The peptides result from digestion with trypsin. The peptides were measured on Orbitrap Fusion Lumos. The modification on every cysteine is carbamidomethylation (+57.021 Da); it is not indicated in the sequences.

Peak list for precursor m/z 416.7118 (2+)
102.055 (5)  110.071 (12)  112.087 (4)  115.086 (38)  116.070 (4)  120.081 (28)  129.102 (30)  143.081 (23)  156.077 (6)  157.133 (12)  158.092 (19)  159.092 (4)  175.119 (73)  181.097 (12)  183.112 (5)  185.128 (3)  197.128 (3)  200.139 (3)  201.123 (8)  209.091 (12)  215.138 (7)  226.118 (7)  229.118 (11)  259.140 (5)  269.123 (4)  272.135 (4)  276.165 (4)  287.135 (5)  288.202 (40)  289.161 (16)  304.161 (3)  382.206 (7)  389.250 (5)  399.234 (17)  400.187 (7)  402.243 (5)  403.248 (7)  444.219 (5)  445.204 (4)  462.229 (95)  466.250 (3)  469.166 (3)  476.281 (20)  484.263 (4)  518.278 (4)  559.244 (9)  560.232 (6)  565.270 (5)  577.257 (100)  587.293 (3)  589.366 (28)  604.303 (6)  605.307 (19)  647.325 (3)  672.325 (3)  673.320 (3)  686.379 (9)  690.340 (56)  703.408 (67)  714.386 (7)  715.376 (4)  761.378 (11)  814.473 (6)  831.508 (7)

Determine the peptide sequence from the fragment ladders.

Given a precursor m/z of 416.7118 and a charge of 2+, the neutral mass equals 831.409 Da.

y fragments, read from the C-terminus, starting with one water and one proton (19.018):
y1 175.119: +156.101 = R
y2 304.161: +129.042 = E
y4 462.229: +158.068 = possibly A + S, or G + T (order not shown)
y5 577.257: +115.028 = D
y6 690.340: +113.083 = L/I
y7 761.378: +71.038 = A
What is left from the last y ion to MH+: 71.04 = A

That gives AALD<gap 158.068>ER; these steps do not settle the rest. Read L as L or I.

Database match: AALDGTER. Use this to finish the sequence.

Gap 158.068 -> GT (158.069)
Its calculated mass is 831.409 Da, and the precursor gives 831.409.

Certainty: 99%
Ions assigned:
175.12: y1+
304.16: y2+
462.23: y4+
577.26: y5+
690.34: y6+
761.38: y7+
143.08: b2+
158.09: y1-NH3+
287.14: y2-NH3+
444.22: y4-H2O+
445.20: y4-NH3+
559.24: y5-H2O+
560.23: y5-NH3+
672.33: y6-H2O+
673.32: y6-NH3+
115.09: a2+
157.13: int. AL-CO
185.13: int. AL
201.12: int. LD-CO
229.12: int. LD
102.06: immonium E
112.09: immonium R-NH3